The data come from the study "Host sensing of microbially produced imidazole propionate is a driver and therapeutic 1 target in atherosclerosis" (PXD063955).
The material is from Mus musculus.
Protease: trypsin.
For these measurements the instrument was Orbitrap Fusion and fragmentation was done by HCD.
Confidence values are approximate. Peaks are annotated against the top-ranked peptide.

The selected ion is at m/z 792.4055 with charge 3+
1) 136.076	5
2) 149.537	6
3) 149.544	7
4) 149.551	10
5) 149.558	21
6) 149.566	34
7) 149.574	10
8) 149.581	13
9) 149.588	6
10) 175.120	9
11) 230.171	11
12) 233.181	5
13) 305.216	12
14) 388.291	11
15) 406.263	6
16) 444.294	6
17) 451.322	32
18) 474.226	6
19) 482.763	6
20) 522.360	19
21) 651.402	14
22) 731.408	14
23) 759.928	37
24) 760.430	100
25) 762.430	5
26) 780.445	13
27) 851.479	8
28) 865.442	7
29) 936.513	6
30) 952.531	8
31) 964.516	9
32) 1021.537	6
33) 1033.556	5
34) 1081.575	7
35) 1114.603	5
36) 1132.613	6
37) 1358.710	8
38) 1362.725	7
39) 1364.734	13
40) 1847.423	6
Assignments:
m/z 451.322: y1
m/z 522.360: y2
m/z 651.402: y3
m/z 780.445: y4
m/z 305.216: whole tag
m/z 964.516: b6
m/z 851.479: y5
m/z 952.531: y6
m/z 865.442: b5
m/z 1081.575: y7
m/z 482.763: b6++
m/z 1021.537: b7
m/z 936.513: a6
m/z 762.430: y4-H2O
Assignment: K[TMTpro]MEDGVGC[Carbamidomethyl]LETAEEAK[TMTpro] [very likely]; else [TMTpro]-KMEDGVGC[Carbamidomethyl]LETAEEAK[TMTpro] [long shot]
The doubt is over which residue is modified.
Modifications: a TMTpro tag on K1, carbamidomethylation on C8 and a TMTpro tag on K16
Formula: C87[13C]14H169N21[15N]4O35S2
Calculated mass: 2374.2005 Da
Bond coverage: 10 of 15
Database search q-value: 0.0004
Stretches of unproven order: K1-G5, C8-L9